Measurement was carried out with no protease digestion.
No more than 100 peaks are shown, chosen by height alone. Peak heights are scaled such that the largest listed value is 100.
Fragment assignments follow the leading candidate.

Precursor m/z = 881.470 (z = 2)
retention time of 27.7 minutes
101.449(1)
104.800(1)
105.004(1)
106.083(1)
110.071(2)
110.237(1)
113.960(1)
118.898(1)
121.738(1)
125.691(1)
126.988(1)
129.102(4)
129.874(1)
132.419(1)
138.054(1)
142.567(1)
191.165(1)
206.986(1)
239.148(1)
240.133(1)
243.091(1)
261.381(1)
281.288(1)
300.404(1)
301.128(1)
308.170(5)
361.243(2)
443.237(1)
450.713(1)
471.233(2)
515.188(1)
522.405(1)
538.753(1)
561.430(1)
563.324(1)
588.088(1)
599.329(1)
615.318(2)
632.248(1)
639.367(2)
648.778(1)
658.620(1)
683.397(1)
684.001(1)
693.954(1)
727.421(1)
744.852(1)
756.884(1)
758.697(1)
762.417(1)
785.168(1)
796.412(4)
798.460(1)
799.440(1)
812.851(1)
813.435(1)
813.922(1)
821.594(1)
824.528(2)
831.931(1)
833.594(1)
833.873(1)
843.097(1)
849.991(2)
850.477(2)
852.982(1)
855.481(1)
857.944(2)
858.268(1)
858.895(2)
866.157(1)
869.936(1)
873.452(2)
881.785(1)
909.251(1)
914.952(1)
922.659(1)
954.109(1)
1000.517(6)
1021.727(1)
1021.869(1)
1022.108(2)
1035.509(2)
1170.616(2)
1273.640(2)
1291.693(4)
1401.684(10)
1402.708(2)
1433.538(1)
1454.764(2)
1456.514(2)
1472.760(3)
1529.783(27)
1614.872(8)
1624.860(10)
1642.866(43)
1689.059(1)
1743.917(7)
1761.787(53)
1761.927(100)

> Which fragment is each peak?
  361.243 y3 +KLT
  762.417 y7
  1035.509 y10 +ASD
  1291.693 y12 +KK
  1454.764 y13 +Y
  796.412 y14(2+) +H
  831.931 y15(2+) +A
  308.170 b3 +VAH
  471.233 b4 +Y
  599.329 b5 +K
  727.421 b6 +K
  798.460 b7 +A
  1000.517 b9 +SD
  1170.616 b11 +GL
  1273.640 b12 +C
  1401.684 b13 +Q
  1529.783 b14 +K
  1642.866 b15 +L
  756.884 b14-NH3(2+)
  1624.860 b15-H2O
  443.237 a4
  1614.872 a15
  1761.927 p
  110.071 immonium H

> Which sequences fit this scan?
VAHYKKASDGLCQKLT (prob. 99%)

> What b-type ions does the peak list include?
b3, b4, b5, b6, b7, b9, b11, b12, b13, b14 and b15.

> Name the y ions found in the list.
y3, y7, y10, y12, y13, y14 and y15.

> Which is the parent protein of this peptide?
Tyrosine-protein kinase (HCK, F1MWN2), residues 222 to 237 (shared; other genes: 1).

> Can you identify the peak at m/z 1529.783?
The ion observed at m/z 1529.783 is b14. It represents the first 14 residues (VAHYKKASDGLCQK), charge 1+.